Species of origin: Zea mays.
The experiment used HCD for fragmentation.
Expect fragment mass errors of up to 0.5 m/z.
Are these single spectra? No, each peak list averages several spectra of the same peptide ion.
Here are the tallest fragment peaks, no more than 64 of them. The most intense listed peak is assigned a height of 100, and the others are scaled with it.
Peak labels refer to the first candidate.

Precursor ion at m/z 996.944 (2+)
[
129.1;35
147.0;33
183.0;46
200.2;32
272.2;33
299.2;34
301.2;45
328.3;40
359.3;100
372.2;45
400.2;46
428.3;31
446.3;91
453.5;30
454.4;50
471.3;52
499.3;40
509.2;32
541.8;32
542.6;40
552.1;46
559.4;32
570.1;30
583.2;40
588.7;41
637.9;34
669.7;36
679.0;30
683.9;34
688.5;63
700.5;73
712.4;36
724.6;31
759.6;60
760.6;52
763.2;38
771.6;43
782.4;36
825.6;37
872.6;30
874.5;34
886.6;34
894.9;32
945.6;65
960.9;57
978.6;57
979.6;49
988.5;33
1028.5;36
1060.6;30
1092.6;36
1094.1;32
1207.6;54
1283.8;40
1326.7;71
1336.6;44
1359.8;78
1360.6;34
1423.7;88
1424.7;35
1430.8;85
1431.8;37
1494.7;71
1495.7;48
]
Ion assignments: 359.3 (y3+); 446.3 (y4+); 559.4 (y5+); 688.5 (y6+); 759.6 (y7+); 945.6 (y9+); 1060.6 (y10+); 1207.6 (y11+); 1336.6 (y12+); 1423.7 (y13+); 712.4 (y13++); 1494.7 (y14+); 400.2 (b5+); 499.3 (b6+); 200.2 (a3+); 1424.7 (y13+ 13C); 1495.7 (y14+ 13C)
Sequences that fit:
1. VAGDGVASEM[+15.9949]DGEAELSPSR (prob. 99%)
Formula: C79H129N23O35S; Calculated mass: 1991.8742 Da; Share of listed intensity explained: 32%; Bond coverage: 12 of 19; Order not shown by the fragments: V1-G5, G12-E13, P18-R20